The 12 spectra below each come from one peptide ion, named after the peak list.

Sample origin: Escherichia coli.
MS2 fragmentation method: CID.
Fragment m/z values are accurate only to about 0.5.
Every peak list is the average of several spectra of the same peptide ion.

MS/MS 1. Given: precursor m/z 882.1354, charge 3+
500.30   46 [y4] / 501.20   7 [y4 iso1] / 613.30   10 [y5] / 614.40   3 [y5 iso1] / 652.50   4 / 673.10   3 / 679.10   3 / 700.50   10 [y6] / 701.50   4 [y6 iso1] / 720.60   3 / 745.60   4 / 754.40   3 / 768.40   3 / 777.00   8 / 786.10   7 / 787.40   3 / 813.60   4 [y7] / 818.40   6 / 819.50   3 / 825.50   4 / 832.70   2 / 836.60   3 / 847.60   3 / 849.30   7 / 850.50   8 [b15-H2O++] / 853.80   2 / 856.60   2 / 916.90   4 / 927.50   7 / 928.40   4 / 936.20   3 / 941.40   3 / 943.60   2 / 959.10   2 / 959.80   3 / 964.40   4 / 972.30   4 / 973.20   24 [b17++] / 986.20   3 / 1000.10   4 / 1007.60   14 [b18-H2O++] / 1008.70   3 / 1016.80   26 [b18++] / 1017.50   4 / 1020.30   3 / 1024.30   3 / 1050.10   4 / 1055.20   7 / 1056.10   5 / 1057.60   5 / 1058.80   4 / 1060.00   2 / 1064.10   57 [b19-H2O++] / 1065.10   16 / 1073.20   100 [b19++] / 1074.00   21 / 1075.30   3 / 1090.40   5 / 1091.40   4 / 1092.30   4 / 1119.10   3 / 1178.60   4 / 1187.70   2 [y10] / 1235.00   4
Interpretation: RPMPPVIVSYDTTLFNLSLPNNR
Confidence: fairly high, 90%
Close rivals: none in contention
Protein's organism: Escherichia coli

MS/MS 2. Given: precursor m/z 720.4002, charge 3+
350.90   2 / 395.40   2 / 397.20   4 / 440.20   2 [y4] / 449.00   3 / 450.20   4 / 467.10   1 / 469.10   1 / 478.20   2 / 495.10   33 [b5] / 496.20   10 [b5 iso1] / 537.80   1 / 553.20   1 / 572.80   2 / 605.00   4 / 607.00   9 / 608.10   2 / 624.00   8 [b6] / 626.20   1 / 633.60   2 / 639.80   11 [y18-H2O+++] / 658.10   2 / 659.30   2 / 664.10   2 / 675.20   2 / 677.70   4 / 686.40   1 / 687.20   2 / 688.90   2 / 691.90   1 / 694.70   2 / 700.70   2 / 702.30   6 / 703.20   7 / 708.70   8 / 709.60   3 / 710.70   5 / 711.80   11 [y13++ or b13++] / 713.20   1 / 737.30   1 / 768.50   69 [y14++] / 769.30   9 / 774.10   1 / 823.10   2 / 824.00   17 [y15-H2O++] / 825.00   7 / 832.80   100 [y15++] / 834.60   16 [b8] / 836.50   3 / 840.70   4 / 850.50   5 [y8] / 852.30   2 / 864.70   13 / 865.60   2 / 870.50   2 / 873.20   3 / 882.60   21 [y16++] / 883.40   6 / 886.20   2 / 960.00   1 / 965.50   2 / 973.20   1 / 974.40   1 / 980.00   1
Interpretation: Q(pyro)IGNVELPQEAFLAILHVGK
Confidence: fairly high, 90%
Close rivals: none in contention
Protein's organism: Escherichia coli

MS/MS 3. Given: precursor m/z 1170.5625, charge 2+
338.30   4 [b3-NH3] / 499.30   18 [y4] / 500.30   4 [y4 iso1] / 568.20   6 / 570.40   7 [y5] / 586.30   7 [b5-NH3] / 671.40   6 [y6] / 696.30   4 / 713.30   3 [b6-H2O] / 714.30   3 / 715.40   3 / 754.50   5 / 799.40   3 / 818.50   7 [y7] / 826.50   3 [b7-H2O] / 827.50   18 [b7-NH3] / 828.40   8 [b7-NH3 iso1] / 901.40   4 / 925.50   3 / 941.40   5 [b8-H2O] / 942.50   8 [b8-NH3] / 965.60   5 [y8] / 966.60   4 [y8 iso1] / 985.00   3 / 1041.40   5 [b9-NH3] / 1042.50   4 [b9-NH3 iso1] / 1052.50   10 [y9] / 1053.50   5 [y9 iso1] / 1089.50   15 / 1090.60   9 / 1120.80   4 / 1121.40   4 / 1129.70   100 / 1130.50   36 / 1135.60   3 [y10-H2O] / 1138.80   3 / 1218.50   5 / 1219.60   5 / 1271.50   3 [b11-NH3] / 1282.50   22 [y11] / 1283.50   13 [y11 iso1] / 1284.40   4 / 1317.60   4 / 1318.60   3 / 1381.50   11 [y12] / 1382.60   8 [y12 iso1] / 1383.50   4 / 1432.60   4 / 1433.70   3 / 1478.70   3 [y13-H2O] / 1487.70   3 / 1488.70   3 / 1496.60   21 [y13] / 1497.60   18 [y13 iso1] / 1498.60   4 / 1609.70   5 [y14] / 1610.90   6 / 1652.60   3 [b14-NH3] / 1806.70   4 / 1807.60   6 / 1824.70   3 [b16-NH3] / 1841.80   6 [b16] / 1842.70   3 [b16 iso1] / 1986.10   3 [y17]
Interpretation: QPEFTQIDVETSFM(ox)TAPQVR
Confidence: high, 99%
Close rivals: none in contention
Protein's organism: Escherichia coli

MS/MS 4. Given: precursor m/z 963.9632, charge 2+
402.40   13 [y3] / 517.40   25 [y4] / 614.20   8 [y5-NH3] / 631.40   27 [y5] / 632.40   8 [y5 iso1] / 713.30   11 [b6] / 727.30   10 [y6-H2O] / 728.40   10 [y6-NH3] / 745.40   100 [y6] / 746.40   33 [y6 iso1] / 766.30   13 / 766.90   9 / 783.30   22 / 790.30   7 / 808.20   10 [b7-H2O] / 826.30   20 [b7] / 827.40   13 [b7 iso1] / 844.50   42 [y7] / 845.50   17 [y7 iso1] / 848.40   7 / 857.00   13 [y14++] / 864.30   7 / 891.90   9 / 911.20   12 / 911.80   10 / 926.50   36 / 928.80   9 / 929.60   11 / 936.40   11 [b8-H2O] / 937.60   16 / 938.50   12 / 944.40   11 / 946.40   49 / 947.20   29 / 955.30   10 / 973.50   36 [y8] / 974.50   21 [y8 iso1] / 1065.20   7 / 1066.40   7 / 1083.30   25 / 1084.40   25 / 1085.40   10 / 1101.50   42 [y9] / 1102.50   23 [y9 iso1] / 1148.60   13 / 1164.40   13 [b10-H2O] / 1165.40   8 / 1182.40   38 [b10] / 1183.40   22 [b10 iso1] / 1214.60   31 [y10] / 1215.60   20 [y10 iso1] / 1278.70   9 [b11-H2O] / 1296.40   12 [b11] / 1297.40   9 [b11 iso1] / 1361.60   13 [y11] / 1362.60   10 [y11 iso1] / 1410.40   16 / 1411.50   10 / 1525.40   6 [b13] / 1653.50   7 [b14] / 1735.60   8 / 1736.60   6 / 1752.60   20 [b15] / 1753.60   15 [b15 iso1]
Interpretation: VDYSTFLQEVNNDQVR
Confidence: high, 99%
Close rivals: none in contention
Protein's organism: Escherichia coli

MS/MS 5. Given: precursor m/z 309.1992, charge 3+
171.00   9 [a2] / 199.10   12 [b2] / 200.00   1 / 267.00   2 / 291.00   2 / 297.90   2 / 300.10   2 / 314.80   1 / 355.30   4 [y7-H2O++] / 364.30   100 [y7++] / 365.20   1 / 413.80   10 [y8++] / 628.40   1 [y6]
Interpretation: VVVPAQGKK
Confidence: fairly high, 90%
Close rivals: none in contention
Protein's organism: Escherichia coli

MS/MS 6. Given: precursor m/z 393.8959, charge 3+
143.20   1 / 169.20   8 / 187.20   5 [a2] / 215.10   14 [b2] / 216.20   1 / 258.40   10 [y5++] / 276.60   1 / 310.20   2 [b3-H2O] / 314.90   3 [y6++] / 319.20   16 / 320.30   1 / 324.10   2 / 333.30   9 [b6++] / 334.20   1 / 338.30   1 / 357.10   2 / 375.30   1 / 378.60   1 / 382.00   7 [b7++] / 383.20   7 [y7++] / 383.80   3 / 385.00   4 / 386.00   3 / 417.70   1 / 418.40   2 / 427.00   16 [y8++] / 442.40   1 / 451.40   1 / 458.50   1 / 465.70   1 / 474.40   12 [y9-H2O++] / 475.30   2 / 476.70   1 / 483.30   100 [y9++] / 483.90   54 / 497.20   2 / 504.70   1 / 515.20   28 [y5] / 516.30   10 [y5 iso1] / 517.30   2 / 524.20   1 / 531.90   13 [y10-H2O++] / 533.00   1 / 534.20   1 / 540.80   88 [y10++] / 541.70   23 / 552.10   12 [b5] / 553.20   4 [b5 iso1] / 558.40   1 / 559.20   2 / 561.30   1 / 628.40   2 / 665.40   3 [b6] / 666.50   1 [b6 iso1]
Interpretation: VDLSHIPTAVK
Confidence: high, 99%
Close rivals: none in contention
Protein's organism: Escherichia coli

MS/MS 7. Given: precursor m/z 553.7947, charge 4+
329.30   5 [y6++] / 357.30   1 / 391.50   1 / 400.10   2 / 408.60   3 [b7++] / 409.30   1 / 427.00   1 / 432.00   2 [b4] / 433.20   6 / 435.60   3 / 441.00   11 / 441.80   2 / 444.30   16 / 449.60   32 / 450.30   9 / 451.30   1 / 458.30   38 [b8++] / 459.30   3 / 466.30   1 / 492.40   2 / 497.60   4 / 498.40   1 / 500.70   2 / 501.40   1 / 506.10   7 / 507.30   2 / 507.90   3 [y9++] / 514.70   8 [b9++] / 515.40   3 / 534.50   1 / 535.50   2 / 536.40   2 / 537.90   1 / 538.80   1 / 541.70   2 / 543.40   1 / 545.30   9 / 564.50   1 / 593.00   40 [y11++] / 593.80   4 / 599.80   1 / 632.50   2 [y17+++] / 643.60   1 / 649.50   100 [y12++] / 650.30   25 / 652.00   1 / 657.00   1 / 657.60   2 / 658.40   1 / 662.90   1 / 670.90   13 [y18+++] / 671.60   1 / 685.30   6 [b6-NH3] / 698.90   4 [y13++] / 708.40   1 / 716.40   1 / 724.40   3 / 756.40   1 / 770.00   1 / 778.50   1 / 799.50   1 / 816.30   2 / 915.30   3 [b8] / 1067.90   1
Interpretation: SDDNRNNVIGLLEDPKSVVK
Confidence: high, 99%
Close rivals: none in contention
Protein's organism: Escherichia coli

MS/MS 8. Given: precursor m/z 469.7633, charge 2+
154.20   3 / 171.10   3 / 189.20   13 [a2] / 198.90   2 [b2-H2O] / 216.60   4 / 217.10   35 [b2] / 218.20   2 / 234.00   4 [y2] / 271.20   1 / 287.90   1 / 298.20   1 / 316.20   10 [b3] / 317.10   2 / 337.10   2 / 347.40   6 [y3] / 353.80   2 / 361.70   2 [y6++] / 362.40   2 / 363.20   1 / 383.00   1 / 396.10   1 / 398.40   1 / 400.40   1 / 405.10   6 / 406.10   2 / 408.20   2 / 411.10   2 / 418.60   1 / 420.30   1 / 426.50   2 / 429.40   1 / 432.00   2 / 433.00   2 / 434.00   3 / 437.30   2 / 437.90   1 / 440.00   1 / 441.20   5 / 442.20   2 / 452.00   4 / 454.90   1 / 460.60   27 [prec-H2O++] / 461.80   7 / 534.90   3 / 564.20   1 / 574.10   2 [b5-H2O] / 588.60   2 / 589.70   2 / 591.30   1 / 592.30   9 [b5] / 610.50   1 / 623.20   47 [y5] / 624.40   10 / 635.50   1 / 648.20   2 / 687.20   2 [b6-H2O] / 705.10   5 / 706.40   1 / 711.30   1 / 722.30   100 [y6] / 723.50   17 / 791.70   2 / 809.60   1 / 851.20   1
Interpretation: SEVYILSK
Confidence: high, 99%
Close rivals: none in contention

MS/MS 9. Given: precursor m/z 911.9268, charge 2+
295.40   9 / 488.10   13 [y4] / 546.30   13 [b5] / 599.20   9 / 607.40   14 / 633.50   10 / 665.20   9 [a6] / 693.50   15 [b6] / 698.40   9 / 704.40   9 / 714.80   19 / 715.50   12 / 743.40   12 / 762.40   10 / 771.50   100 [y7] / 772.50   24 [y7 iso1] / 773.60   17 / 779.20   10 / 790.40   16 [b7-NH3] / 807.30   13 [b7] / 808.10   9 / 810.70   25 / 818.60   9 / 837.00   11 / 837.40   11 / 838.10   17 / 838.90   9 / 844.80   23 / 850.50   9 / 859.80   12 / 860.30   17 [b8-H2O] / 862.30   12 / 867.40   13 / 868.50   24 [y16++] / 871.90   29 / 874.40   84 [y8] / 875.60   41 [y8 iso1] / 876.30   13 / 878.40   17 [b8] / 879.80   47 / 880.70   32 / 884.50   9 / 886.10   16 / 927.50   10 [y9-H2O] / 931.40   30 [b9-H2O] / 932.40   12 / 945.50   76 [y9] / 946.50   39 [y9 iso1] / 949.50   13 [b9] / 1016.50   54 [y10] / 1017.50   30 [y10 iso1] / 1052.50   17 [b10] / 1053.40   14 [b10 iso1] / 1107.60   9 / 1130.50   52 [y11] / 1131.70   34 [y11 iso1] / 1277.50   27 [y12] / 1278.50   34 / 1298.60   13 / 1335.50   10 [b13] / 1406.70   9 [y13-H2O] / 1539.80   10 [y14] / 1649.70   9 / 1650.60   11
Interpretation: SPVDM(ox)FNAACGPESLIR
Confidence: high, 99%
Close rivals: none in contention
Protein's organism: Escherichia coli

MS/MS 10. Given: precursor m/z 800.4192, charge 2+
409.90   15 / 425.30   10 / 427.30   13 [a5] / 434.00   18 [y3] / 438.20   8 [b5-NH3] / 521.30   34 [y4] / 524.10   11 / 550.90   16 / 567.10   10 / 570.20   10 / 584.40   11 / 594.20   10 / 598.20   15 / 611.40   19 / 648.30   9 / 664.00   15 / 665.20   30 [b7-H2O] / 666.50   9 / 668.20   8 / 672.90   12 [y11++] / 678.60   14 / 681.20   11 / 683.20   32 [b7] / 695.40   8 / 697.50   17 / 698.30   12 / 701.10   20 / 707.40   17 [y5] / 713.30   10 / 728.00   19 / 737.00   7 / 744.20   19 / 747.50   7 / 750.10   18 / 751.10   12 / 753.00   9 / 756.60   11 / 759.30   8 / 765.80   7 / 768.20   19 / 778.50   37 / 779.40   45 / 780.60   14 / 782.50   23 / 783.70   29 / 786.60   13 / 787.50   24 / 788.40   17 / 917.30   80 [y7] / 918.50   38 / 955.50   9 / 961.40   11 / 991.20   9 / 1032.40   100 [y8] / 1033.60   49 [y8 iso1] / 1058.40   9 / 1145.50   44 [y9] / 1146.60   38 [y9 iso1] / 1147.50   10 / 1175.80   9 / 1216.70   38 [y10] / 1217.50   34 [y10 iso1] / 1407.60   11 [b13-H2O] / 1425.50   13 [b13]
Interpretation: VVGQALDIPWSC(cam)VR
Confidence: high, 99%
Close rivals: none in contention
Protein's organism: Escherichia coli

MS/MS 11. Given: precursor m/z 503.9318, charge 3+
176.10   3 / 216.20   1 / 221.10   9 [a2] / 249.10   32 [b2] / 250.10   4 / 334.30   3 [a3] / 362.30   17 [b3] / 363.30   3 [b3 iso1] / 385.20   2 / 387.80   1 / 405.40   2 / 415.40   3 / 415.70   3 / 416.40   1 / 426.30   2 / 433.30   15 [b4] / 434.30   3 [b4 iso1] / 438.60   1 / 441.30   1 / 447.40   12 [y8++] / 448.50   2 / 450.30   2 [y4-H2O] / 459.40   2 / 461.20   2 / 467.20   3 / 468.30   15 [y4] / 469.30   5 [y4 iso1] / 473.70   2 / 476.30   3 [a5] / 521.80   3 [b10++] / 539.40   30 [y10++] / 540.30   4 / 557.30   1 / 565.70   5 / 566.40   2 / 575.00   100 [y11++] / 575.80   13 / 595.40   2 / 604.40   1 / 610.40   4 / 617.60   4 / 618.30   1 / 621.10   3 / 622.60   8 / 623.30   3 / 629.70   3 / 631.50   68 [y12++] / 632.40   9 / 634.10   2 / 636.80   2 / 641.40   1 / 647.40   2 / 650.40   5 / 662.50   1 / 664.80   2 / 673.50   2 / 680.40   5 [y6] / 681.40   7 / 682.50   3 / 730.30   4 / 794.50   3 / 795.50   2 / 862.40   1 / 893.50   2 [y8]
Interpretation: Q(pyro)HIAALGRPDFSSK
Confidence: high, 99%
Close rivals: none in contention
Protein's organism: Escherichia coli

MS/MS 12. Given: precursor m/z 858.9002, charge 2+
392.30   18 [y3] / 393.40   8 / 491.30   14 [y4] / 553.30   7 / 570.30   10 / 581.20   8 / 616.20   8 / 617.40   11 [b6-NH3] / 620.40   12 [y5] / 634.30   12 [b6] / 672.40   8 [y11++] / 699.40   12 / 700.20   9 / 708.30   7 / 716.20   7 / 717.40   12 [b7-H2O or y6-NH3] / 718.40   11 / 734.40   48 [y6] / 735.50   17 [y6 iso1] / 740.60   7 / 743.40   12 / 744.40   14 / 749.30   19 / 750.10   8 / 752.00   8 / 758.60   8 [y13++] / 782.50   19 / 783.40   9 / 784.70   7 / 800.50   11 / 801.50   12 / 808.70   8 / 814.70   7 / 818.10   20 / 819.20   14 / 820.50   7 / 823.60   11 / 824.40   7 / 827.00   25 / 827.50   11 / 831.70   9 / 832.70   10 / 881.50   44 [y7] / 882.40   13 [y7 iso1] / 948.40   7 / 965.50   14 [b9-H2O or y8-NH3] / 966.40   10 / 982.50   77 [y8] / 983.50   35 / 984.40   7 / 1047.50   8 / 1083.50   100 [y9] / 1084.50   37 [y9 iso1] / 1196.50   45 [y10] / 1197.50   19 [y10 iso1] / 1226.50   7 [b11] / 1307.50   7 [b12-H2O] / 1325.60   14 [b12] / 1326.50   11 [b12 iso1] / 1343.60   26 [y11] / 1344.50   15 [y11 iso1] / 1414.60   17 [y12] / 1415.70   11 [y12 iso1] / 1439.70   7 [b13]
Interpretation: NSTAM(ox)LTTFNEVNMK
Confidence: high, 99%
Close rivals: none in contention
Protein's organism: Escherichia coli